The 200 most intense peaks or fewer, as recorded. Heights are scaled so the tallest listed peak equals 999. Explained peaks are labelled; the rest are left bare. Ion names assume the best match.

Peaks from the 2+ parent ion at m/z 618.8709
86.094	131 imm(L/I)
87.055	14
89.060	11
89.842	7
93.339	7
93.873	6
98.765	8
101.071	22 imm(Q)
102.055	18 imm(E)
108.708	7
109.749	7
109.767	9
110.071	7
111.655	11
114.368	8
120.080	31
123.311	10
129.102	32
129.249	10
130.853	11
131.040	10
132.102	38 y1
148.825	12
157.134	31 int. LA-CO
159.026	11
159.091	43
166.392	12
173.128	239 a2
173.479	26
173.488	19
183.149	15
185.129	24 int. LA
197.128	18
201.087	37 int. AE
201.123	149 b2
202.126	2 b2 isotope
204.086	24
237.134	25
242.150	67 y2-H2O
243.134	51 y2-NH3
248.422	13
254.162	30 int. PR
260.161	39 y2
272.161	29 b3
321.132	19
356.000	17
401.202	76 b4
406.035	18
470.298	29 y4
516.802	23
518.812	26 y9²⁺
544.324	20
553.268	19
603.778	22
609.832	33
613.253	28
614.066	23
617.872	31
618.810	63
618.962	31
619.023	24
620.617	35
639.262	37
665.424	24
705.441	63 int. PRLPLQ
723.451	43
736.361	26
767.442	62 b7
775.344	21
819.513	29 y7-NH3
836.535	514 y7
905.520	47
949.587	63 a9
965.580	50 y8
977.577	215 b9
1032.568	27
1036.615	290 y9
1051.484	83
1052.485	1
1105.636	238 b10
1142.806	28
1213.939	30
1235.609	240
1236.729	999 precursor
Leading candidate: SLAEPRLPLQL
Assignment confidence: 0.99
Alternatives: none in contention
Chemical formula: C56H97N15O16 | Monoisotopic mass: 1235.7238 Da | Bond coverage: 6 of 10 | Species: Homo sapiens | Residues whose order the peaks leave open: S1-L2, P5-L7, P8-L9

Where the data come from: Organism: Homo sapiens. Experimental condition: run type: fraction series; strain: SK-N-MC expressing HLA-A*02:01; material: cells; health: Ewing sarcoma; treatment: untreated; extract: HLA class I peptides (bb7.2 immunoprecipitation); fraction: 2. The peptides were measured without protease digestion. These spectra were measured on Orbitrap Fusion.